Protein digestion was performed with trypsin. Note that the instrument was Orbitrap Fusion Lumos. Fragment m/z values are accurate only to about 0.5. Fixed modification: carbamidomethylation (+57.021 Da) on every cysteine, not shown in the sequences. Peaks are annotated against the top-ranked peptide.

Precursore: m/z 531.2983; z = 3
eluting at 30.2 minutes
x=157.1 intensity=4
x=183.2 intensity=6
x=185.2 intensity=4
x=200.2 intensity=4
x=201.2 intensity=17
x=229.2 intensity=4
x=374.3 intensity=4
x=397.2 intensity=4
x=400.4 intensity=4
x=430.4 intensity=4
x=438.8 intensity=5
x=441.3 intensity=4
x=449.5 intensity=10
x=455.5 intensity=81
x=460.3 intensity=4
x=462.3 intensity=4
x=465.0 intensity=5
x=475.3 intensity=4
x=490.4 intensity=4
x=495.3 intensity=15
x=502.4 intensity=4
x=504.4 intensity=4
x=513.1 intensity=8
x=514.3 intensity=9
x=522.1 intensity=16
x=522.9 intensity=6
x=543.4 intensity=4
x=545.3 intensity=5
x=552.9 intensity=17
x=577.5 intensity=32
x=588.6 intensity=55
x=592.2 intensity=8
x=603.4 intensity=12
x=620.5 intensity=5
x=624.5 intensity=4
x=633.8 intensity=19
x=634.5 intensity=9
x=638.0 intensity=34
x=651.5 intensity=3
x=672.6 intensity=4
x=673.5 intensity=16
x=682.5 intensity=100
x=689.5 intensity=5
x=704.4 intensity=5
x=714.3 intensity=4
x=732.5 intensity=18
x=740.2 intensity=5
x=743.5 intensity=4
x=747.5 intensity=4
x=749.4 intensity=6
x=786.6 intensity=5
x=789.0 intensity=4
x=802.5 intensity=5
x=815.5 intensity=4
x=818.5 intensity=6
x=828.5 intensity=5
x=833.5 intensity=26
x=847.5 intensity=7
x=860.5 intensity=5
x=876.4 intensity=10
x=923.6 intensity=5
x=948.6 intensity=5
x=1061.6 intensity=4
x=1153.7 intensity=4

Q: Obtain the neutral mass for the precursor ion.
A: 1590.873 Da, calculated as (m/z − 1.00728) × 3.

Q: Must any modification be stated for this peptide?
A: No modifications to list.

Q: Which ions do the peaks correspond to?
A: y11(2+) = 682.5; y11(3+) = 455.5; b10(2+) = 588.6; y9(2+) = 577.5; y10(2+) = 633.8; a2 = 201.2; y5 = 673.5; y11-H2O(3+) = 449.5; y6 = 786.6; y7 = 923.6; y4 = 545.3; y9 = 1153.7; b8(2+) = 460.3; b2 = 229.2; y7(2+) = 462.3; y1-H2O = 157.1

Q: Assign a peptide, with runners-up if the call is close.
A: DIPLTEHIQELKR
How sure: high, 99%